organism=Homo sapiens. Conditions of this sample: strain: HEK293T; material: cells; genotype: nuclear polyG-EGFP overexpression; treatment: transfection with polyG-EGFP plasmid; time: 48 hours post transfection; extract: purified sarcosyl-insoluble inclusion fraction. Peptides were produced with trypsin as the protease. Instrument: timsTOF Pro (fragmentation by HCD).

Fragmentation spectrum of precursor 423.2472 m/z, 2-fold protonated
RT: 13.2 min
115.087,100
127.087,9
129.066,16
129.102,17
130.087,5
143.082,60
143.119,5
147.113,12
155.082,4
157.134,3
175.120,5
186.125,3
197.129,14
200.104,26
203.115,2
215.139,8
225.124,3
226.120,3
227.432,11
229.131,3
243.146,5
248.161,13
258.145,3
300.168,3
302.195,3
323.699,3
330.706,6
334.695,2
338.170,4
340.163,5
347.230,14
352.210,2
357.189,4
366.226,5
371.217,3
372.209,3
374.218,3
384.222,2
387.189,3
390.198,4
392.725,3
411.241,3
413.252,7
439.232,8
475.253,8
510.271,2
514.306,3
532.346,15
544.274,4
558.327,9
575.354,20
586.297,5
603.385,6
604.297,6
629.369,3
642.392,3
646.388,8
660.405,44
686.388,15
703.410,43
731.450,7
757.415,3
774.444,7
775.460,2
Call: AAGAGK[Carbamyl]VTK - probable
Mods: carbamylation on K6; Error: +3.8 ppm; Bonds covered: 7 of 8; Neutral mass: 844.480 Da
Annotation:
115.087,a2
129.066,internal AG
129.102,y1-H2O
130.087,y1-NH3
143.082,b2
147.113,y1
200.104,b3
229.131,internal GK[Carbamyl]
248.161,y2
300.168,internal AGK[Carbamyl]
323.699,y6 2+
347.230,y3
352.210,y7 2+
357.189,internal GAGK[Carbamyl]
558.327,y5-NH3
575.354,y5
629.369,y6-NH3
646.388,y6
686.388,y7-NH3
703.410,y7
757.415,y8-NH3
774.444,y8